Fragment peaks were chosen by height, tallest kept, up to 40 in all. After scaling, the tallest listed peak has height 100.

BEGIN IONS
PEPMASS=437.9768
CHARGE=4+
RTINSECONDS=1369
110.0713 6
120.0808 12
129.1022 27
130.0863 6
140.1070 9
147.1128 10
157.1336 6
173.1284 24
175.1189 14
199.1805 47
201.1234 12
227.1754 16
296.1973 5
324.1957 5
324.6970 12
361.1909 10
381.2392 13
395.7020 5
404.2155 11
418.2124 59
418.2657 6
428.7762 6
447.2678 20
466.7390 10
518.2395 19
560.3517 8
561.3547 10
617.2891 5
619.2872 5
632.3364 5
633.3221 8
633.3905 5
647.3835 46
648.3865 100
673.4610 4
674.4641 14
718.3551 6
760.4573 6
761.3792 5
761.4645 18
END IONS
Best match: RELHGQNPVVTPC[Carbamidomethyl]NK, probability 99%
Modified residues: carbamidomethylation on C13; Calculated mass: 1747.8788 Da; Precursor mass error: -0.4 ppm; Matched intensity: 27%; Bond coverage: 7 of 14; Protein match: Cleavage and polyadenylation specificity factor subunit 6 (CPSF6, Q16630); Residues: 147-161; Species: Homo sapiens; Neutral mass: 1747.878 Da; Residues the ladder does not order: R1-Q6, P12-N14
Fragment matches:
418.2124: b7++
129.1022: y1-H2O
518.2395: y4
361.1909: b6++
147.1128: y1
466.7390: b8++
110.0713: immonium H
130.0863: y1-NH3
718.3551: y6
619.2872: y5
296.1973: int. PVV

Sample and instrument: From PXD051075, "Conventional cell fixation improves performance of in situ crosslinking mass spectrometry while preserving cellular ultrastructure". The study's record names Escherichia coli and Homo sapiens. The sample: strain: A549; material: cells; treatment: no fixation; dose: 1 mM labeling reagent; time: 30 min labeling; medium: Ham's F-12K with 10% FBS. Proteolysis: trypsin. Acquisition: HCD on Orbitrap Eclipse.